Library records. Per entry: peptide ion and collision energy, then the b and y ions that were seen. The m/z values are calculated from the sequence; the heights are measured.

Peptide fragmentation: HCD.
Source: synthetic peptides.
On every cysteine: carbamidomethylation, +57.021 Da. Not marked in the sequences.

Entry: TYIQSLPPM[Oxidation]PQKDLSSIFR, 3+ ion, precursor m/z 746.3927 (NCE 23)
{265.118, 21} b2
{378.202, 9} b3
{506.261, 4} b4
{593.293, 4} b5
{595.830, 4} y10²⁺
{706.377, 8} b6
{717.874, 4} y12²⁺
{766.401, 100} y13²⁺
{822.943, 13} y14²⁺
{866.459, 32} y15²⁺
{930.488, 25} y16²⁺
{987.030, 11} y17²⁺

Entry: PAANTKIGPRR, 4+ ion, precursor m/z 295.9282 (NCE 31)
{169.097, 30} b2
{175.119, 53} y1
{214.640, 7} y3²⁺
{240.134, 23} b3
{243.151, 38} y4²⁺
{276.512, 2} y7³⁺
{299.693, 100} y5²⁺
{314.526, 8} y8³⁺
{338.205, 10} y9³⁺
{354.177, 7} b4
{361.884, 4} y10³⁺
{363.740, 55} y6²⁺
{414.264, 83} y7²⁺
{428.273, 6} y3
{471.286, 98} y8²⁺
{485.294, 30} y4
{506.804, 44} y9²⁺
{598.378, 17} y5
{726.473, 2} y6

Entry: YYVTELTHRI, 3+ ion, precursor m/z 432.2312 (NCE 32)
{132.102, 2} y1
{213.135, 5} y3²⁺
{263.658, 7} y4²⁺
{288.203, 14} y2
{320.200, 10} y5²⁺
{327.134, 15} b2
{384.722, 7} y6²⁺
{425.262, 35} y3
{435.246, 33} y7²⁺
{484.780, 10} y8²⁺
{526.310, 91} y4
{566.311, 3} y9²⁺
{639.394, 78} y5
{768.436, 64} y6
{869.484, 100} y7
{968.552, 5} y8

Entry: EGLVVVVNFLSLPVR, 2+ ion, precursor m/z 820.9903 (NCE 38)
{175.119, 100} y1
{187.071, 68} b2
{274.187, 10} y2
{300.155, 76} b3
{371.240, 53} y3
{399.224, 32} b4
{484.324, 10} y4
{498.292, 14} b5
{571.356, 22} y5
{684.440, 12} y6
{831.509, 15} y7
{945.552, 34} y8
{1044.620, 49} y9
{1143.688, 45} y10
{1242.757, 36} y11

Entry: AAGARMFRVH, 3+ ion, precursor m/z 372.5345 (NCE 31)
{143.081, 11} b2
{156.077, 25} y1
{255.145, 5} y2
{411.246, 3} y3
{458.750, 3} y7²⁺
{487.261, 94} y8²⁺
{522.780, 100} y9²⁺
{558.315, 5} y4
{689.355, 8} y5
{845.456, 1} y6